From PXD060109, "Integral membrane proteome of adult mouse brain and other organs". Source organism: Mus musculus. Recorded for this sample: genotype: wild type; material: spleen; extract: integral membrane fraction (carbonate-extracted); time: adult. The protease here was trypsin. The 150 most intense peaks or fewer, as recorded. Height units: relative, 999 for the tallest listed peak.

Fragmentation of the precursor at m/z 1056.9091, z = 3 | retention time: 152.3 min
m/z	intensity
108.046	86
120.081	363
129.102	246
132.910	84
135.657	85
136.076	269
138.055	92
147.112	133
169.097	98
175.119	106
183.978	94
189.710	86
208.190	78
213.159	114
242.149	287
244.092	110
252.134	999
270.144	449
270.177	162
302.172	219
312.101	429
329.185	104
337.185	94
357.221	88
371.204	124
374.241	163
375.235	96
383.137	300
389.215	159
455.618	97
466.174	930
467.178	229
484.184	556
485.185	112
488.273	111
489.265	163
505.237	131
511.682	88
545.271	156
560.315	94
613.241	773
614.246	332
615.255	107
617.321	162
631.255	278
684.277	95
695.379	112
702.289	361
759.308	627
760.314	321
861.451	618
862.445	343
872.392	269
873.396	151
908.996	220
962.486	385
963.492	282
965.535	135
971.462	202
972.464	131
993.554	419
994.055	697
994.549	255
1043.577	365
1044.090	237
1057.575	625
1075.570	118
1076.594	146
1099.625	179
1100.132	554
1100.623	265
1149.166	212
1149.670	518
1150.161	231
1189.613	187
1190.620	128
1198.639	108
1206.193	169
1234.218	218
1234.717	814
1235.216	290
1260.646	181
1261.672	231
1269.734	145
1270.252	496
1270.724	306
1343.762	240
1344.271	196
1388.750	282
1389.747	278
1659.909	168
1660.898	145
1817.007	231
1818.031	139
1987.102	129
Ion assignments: 120.081 = immonium F; 129.102 = y1-18; 147.112 = y1; 169.097 = AP internal; 213.159 = LV internal; 242.149 = AGL internal; 244.092 = DQ internal; 252.134 = PAT-18 internal; 270.144 = PAT internal; 312.101 = b3; 374.241 = y3; 383.137 = b4; 389.215 = FAGL internal; 466.174 = b5-18; 467.178 = b5-18 13C; 484.184 = b5; 485.185 = b5 13C; 489.265 = y4; 545.271 = PATFAG internal; 613.241 = b6-18; 614.246 = b6-18 13C; 615.255 = b6-18 13C2; 617.321 = y6; 631.255 = b6; 684.277 = b7-18; 702.289 = b7; 759.308 = b8; 760.314 = b8 13C; 861.451 = y8; 872.392 = b9; 873.396 = b9 13C; 962.486 = y9; 963.492 = y9 13C; 971.462 = b10; 972.464 = b10 13C; 993.554 = y20^2; 994.055 = y20^2 13C; 994.549 = y20^2 13C2; 1075.570 = y10; 1099.625 = y22^2; 1149.166 = y23^2; 1149.670 = y23^2 13C; 1189.613 = y11; 1190.620 = y11 13C; 1234.218 = y25^2; 1260.646 = y12; 1269.734 = y26^2; 1388.750 = y13; 1389.747 = y13 13C; 1659.909 = y16
Suggested sequence: C[Pyro-carbamidomethyl]APATFAGLVLVGLGVATVKANITPFGADQVK
Posterior probability: 70%
Competing matches: none close